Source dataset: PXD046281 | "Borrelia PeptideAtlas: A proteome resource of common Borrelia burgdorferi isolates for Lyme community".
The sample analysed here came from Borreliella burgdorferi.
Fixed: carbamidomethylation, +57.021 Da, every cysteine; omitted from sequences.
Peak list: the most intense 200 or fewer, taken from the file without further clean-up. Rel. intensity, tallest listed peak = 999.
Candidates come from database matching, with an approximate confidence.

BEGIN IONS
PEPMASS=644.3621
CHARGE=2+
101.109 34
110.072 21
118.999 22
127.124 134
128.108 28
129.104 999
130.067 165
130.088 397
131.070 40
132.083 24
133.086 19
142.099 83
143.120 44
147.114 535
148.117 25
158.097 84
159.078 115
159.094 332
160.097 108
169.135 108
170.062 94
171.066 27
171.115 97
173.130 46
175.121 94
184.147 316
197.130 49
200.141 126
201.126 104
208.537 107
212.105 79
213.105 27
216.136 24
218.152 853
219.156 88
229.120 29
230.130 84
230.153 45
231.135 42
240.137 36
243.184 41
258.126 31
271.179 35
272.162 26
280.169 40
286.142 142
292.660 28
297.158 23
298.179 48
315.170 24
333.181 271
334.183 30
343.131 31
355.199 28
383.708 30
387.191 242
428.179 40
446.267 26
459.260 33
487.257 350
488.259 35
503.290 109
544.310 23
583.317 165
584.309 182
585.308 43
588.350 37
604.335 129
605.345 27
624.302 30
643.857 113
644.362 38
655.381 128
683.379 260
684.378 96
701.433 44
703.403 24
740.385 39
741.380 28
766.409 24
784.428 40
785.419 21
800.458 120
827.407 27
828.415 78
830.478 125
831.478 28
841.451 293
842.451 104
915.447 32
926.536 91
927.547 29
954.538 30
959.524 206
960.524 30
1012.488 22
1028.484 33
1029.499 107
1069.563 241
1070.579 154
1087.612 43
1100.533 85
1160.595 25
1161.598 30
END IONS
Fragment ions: -
Candidate peptides: not identified
Observed mass: 1286.710 Da